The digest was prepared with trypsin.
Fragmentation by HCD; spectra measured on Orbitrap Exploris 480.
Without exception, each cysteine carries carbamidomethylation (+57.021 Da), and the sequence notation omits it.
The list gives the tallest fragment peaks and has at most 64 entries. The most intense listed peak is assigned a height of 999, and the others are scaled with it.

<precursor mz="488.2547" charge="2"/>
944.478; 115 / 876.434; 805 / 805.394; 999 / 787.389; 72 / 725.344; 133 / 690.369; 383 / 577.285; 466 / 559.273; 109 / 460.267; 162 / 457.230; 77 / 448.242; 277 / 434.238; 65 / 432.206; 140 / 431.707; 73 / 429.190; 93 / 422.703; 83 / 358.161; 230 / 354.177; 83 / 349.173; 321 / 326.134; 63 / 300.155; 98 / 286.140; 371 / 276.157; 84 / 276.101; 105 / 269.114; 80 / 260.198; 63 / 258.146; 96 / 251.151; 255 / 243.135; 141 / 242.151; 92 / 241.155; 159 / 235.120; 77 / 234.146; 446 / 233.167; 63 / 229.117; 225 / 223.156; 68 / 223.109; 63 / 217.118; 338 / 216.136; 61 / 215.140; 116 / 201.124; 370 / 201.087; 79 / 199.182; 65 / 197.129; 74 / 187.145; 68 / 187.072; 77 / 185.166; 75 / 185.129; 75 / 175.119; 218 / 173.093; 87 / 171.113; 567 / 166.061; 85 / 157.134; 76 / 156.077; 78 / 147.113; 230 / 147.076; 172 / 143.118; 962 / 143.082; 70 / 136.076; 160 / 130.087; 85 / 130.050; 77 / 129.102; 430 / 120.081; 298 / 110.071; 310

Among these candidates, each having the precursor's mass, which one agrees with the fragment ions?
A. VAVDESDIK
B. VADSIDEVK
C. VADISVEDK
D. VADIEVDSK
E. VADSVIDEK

VADIEVDSK (D). The matched b and y ions number 5 for A, 6 for B, 7 for C, 10 for D and 7 for E.

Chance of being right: 0.99
Annotated peaks: y1-H2O = 129.102, y1-NH3 = 130.087, a2 = 143.118, y1 = 147.113, b2 = 171.113, internal AD = 187.072, internal DI-CO = 201.124, internal IE-CO = 215.140, y2-H2O = 216.136, y2-NH3 = 217.118, internal DI = 229.117, y2 = 234.146, internal IE = 243.135, a3 = 258.146, b3 = 286.140, internal ADI = 300.155, y3 = 349.173, internal DIE = 358.161, y4 = 448.242, internal DIEV = 457.230, y5-H2O = 559.273, y5 = 577.285, y6 = 690.369, y7-H2O = 787.389, y7 = 805.394, y8 = 876.434